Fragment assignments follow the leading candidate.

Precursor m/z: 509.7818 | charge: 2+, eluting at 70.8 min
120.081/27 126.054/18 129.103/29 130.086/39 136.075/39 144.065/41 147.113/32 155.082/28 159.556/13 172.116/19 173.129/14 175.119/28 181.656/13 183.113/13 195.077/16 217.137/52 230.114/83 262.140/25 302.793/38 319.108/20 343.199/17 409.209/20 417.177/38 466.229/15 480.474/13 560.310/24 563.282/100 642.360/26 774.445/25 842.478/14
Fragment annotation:
y5+	563.282
b2+	230.114
y1-NH3+	130.086
PGFD internal	417.177
y1+	147.113
y1-H2O+	129.103
PG internal	155.082
Imm-F	120.081
y2+	262.140
y3+	409.209
b3+	343.199
y4+	466.229
Shortlist:
1. TQLLPGFDK 99%
PTMs: none
Error: -0.4 ppm
Share of listed intensity explained: 51%
Backbone bonds with an ion: 7 of 8
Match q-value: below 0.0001
Taxon: Proteus mirabilis
Residues whose order the peaks leave open: T1-Q2

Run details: Species listed for the study: Candida albicans and Proteus mirabilis HI4320. Sample details: strain: HI4320; medium: KBM cell culture medium; treatment: none (unconditioned medium); time: 5 h. The proteins had been digested by trypsin. What were the spectra measured on? Q Exactive HF.